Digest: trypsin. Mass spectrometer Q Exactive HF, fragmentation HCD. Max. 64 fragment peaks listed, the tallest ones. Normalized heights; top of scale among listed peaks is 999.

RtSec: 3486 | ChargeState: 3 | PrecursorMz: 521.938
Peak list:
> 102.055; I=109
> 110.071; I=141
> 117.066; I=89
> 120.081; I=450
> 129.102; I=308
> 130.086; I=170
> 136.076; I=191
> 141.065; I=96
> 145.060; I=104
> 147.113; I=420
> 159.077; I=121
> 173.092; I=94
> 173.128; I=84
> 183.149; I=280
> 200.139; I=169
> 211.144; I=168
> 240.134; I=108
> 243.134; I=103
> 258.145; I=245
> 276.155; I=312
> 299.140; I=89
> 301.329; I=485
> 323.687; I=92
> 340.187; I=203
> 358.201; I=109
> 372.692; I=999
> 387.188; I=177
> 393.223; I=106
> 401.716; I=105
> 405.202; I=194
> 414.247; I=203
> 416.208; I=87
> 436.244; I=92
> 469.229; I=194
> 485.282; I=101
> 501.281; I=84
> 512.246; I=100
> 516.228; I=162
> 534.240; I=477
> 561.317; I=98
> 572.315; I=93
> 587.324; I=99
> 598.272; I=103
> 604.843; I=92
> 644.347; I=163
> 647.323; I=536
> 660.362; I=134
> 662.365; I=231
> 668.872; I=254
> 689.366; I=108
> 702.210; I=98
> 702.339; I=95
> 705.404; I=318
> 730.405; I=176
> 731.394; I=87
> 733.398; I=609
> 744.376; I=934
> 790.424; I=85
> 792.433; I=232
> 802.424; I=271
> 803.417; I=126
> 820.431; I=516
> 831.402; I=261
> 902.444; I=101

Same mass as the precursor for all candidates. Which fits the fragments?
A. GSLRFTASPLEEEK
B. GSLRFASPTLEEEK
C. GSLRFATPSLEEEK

Pick A, GSLRFTASPLEEEK. Matched b and y ions stand at 17 for A, 9 for B and 12 for C.

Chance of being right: 0.99
Fragment matches:
ion	m/z
immonium E	102.055
a2	117.066
immonium F	120.081
y1-H2O	129.102
y1-NH3	130.086
int(AS-H2O)	141.065
b2	145.060
y1	147.113
int(AS)	159.077
int(TA)	173.092
int(PL-CO)	183.149
int(PL)	211.144
b3-H2O	240.134
int(LE)	243.134
b3	258.145
y2	276.155
int(PLE)	340.187
b7-H2O++	358.201
y6++	372.692
y3-H2O	387.188
b8-H2O++	401.716
y3	405.202
b4	414.247
y7++	416.208
int(PLEE)	469.229
y4-H2O	516.228
y4	534.240
b5	561.317
int(PLEEE)	598.272
b6-H2O	644.347
y5	647.323
b6	662.365
a7	705.404
b7	733.398
y6	744.376
a8	792.433
b8-H2O	802.424
b8	820.431
y7	831.402
y8	902.444